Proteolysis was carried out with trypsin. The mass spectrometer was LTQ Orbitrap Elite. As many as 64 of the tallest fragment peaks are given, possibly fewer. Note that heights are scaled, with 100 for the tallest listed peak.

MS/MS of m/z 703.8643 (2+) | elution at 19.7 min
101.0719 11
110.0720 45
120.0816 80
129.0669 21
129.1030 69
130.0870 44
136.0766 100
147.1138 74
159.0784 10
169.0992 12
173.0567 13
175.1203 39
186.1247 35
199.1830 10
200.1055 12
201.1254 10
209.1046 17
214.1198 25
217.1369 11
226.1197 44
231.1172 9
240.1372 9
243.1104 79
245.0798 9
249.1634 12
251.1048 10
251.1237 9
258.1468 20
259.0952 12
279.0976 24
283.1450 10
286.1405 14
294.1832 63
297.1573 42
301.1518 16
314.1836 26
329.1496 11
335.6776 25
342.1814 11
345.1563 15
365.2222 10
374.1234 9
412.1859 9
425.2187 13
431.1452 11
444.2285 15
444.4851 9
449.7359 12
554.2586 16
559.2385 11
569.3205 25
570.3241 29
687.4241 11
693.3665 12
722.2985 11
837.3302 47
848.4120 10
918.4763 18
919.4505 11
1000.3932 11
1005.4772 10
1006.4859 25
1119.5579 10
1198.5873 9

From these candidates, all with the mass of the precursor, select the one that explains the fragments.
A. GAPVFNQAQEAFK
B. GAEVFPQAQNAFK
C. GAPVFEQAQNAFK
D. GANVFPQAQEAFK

Choice D, GANVFPQAQEAFK.

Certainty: high
Assignments:
a2	101.0719
Imm-F	120.0816
b2	129.0669
y1-H2O	129.1030
y1-NH3	130.0870
y1	147.1138
b3	243.1104
y2	294.1832
int(PQA)	297.1573
a4	314.1836
int(AQE)	329.1496
b4	342.1814
y3	365.2222
int(PQAQ)	425.2187
int(FPQA)	444.2285
int(PQAQE)	554.2586
y6	693.3665
y8	918.4763